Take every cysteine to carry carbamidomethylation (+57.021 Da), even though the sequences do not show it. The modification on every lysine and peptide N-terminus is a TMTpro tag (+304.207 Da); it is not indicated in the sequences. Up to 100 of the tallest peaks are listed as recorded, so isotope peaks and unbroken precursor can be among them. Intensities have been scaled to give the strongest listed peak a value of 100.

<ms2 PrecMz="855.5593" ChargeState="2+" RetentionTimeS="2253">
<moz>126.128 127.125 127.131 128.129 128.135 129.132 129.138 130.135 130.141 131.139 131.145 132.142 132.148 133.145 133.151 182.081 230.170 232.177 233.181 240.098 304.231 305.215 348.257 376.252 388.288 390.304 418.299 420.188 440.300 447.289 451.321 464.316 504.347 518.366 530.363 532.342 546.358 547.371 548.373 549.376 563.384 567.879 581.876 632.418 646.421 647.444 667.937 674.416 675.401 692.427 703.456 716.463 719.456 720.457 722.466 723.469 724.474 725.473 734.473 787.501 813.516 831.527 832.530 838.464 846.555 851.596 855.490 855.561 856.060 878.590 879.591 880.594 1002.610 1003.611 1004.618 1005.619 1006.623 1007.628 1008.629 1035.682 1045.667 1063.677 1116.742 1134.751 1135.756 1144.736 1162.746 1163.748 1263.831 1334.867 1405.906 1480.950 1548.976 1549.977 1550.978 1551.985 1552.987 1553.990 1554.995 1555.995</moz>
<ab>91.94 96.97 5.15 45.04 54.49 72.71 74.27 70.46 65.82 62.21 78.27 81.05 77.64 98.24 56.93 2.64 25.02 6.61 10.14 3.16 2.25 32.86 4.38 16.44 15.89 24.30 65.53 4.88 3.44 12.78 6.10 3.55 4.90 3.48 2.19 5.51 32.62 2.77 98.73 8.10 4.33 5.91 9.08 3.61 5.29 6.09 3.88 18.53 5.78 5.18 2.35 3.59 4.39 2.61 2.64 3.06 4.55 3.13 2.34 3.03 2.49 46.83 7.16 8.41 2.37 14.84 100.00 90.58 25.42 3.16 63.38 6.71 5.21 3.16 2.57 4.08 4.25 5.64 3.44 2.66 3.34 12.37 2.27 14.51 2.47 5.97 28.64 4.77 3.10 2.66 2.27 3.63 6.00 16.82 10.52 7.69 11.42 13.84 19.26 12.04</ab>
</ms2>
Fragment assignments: 451.321: y1 +K, 548.373: y2 +P, 647.444: y3 +V, 734.473: y4 +S, 831.527: y5 +P, 1263.831: y6 +K, 632.418: y6^2, 1334.867: y7 +A, 667.937: y7^2, 376.252: b1 +A, 447.289: b2 +A, 879.591: b3 +K, 1063.677: b5 +PS, 532.342: b5^2, 1162.746: b6 +V, 581.876: b6^2, 530.363: y2-H2O, 716.463: y4-H2O, 813.516: y5-H2O, 1045.667: b5-H2O, 1144.736: b6-H2O, 348.257: a1, 851.596: a3, 1035.682: a5, 1134.751: a6, 846.555: parent-H2O^2, 855.561: parent^2, 504.347: AK internal, 305.215: whole tag, 126.128: reporter ion, 127.125: reporter ion, 127.131: reporter ion, 128.129: reporter ion, 128.135: reporter ion, 129.132: reporter ion, 129.138: reporter ion, 130.135: reporter ion, 130.141: reporter ion, 131.139: reporter ion, 131.145: reporter ion, 132.142: reporter ion, 132.148: reporter ion, 133.145: reporter ion, 133.151: reporter ion, 549.376: y2 iso1, 832.530: y5 iso1, 856.060: parent^2 iso1, 880.594: b3 iso1, 1135.756: a6 iso1, 1163.748: b6 iso1
Best candidate: AAKPSVPK
Confidence: very high
Theoretical neutral mass: 1709.1021 Da
Error: +1.1 ppm
Share of listed intensity explained: 75%
Source protein: Histone H1.10 (H1-10, Q92522)

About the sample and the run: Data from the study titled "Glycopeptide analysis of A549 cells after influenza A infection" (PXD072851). Digestion protease: trypsin. Ion dissociation was performed by HCD.